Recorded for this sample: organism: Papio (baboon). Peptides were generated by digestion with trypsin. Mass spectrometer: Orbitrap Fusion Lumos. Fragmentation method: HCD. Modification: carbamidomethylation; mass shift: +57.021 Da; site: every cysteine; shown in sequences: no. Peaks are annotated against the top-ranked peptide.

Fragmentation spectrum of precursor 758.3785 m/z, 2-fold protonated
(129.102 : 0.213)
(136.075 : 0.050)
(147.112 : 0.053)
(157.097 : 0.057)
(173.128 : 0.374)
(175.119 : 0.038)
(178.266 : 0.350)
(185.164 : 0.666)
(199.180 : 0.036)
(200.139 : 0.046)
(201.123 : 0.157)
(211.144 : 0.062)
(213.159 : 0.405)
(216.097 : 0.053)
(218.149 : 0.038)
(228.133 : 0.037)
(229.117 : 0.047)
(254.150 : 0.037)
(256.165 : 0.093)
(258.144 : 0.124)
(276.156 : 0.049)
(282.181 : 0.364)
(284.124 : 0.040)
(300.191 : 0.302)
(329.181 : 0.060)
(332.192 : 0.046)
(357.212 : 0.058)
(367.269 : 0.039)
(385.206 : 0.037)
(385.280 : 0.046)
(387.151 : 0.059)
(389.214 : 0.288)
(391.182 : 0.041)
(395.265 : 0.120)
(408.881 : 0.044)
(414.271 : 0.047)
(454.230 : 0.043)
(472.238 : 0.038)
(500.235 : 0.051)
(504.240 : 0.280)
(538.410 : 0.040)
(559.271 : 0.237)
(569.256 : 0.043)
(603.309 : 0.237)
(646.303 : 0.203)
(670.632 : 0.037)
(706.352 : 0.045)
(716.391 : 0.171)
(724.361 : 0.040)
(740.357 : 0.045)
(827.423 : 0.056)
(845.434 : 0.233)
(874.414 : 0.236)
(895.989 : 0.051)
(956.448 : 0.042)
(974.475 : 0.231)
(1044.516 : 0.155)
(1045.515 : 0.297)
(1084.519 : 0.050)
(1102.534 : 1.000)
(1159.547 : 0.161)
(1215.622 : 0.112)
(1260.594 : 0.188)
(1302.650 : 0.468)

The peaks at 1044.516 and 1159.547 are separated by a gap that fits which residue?
gap=115.031; residue=asparagine (N) with deamidation; residue mass=115.027

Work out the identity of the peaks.
- 147.112: y1 +K
- 276.156: y2 +E
- 391.182: y3 +D
- 559.271: y5 +PA
- 646.303: y6 +S
- 874.414: y8 +DL
- 1044.516: y10 +GL
- 1159.547: y11 +N[+0.9840]
- 1260.594: y12 +T
- 157.097: b2 +GV
- 256.165: b3 +V
- 357.212: b4 +T
- 472.238: b5 +N[+0.9840]
- 258.144: y2-18
- 454.230: b5-18
- 129.102: a2
- 282.181: int VVT-18
- 284.124: int PAD
- 300.191: int VVT

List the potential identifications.
GVVTN[+0.9840]GLDLSPADEK - very strong, 99%